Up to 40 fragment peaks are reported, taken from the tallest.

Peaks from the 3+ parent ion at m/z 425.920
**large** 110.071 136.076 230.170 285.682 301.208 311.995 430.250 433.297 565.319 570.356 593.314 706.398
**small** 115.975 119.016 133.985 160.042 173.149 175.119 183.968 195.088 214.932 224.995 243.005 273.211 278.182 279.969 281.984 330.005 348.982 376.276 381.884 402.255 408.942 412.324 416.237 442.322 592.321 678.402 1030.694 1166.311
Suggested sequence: [TMT6plex]-AEYLHGK[TMT6plex], 99%
Elemental formula: C53[13C]8H96N12[15N]2O15
Calculated monoisotopic mass: 1274.7389 Da
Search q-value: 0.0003
Taxon: Canis lupus
Observed mass: 1274.738 Da
Residues whose order the peaks leave open: none
Explained peaks:
430.25	b2
433.30	y2
593.31	b3
110.07	H immonium
565.32	a3
230.17	whole tag
285.68	y3(2+)
570.36	y3
706.40	b4
301.21	b1
136.08	Y immonium
402.26	a2
376.28	y1
678.40	a4
273.21	a1
195.09	int. HG

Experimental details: The sample derives from Canis lupus familiaris. Sample conditions: strain: MDCK-II. For digestion, trypsin was used. Acquired on Orbitrap Fusion Lumos.